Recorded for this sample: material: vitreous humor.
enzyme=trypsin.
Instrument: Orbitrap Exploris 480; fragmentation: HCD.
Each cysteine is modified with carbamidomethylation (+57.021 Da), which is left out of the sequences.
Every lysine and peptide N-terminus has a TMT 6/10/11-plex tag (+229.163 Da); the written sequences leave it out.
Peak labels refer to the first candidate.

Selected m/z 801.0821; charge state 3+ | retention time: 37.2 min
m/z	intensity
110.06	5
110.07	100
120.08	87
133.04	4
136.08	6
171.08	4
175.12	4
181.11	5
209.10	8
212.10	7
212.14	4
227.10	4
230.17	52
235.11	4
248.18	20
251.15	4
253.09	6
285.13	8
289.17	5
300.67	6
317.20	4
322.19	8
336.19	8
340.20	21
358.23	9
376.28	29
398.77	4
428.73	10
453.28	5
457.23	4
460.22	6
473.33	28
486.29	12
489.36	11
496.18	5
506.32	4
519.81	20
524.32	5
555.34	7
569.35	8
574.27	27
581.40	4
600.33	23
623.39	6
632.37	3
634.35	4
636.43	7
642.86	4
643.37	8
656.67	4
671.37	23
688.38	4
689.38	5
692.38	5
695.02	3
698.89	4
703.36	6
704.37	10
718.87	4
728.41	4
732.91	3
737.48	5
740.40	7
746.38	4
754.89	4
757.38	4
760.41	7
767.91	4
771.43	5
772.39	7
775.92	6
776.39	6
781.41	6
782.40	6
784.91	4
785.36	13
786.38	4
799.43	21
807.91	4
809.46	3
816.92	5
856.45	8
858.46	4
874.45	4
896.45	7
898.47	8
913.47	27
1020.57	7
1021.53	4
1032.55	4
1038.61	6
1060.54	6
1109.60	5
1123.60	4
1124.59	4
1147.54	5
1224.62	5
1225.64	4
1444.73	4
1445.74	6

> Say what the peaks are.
{"340.20": "y3 +HAL", "453.28": "y4 +L", "524.32": "y5 +A", "623.39": "y6 +V", "358.23": "b1 +Q", "486.29": "b2 +Q", "600.33": "b3 +N", "671.37": "b4 +A", "799.43": "b5 +Q", "856.45": "b6 +G", "913.47": "b7 +G", "1060.54": "b8 +F", "322.19": "y3-H2O", "782.40": "b5-NH3", "896.45": "b7-NH3", "643.37": "a4", "771.43": "a5", "1032.55": "a8", "110.07": "immonium H", "120.08": "immonium F", "230.17": "cleaved tag"}

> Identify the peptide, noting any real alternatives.
QQNAQGGFSSTQDTVVALHAL - firm

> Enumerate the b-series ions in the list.
b1, b2, b3, b4, b5, b6, b7 and b8.

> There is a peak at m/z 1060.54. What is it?
The peak at m/z 1060.54 is assigned to b8, which represents the first 8 residues (QQNAQGGF), charge 1+.